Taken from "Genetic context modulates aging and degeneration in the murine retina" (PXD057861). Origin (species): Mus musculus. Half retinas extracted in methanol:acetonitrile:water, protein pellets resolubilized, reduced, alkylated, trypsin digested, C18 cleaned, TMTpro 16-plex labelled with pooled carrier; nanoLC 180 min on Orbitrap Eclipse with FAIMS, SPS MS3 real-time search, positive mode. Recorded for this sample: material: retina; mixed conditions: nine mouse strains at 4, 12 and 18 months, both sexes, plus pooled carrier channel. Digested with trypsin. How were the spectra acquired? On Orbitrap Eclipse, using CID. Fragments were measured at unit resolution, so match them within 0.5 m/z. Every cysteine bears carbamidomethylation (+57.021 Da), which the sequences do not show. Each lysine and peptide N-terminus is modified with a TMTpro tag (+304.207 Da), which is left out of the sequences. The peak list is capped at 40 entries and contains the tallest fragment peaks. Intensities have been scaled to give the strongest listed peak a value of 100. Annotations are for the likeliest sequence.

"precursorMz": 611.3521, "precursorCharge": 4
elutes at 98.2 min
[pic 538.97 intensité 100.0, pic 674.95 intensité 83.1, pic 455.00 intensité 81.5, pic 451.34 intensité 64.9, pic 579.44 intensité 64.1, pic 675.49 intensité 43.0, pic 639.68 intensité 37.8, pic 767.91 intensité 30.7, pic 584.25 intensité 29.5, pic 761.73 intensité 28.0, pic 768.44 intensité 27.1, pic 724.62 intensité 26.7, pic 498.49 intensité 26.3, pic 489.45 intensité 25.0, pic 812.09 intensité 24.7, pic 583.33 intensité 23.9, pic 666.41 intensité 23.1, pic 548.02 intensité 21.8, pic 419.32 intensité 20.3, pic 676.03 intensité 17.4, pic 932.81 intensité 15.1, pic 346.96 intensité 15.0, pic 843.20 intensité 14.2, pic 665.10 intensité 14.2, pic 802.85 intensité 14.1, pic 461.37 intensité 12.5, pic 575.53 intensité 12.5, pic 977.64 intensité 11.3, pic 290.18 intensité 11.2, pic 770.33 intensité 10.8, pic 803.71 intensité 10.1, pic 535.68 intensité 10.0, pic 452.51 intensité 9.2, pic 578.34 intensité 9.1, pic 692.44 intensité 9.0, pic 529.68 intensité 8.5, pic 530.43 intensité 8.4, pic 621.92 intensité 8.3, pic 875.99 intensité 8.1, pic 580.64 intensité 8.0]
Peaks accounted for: y2^2 290.18; y3^2 346.96; y1 451.34; y1+i 452.51; b6^2 455.00; y5^2 461.37; b8-18^2 538.97; b8^2 548.02; y7^2 575.53; y2 579.44; y2+i 580.64; b9^2 583.33; y8^2 639.68; b3 666.41; y9^2 674.95; y3 692.44; y10^2 724.62; b12^2 761.73; y11^2 767.91; b13^2 812.09; b14^2 875.99; b15^2 932.81; b7-18 977.64
Putative peptide: VYVGNASVAQDITQLQK (99%)
Molecular formula: C96[13C]14H182N24[15N]4O33 | Calculated monoisotopic mass: 2441.3775 Da | Protein match: Dual specificity protein phosphatase 3 (Dusp3, Q9D7X3) | Observed mass: 2441.379 Da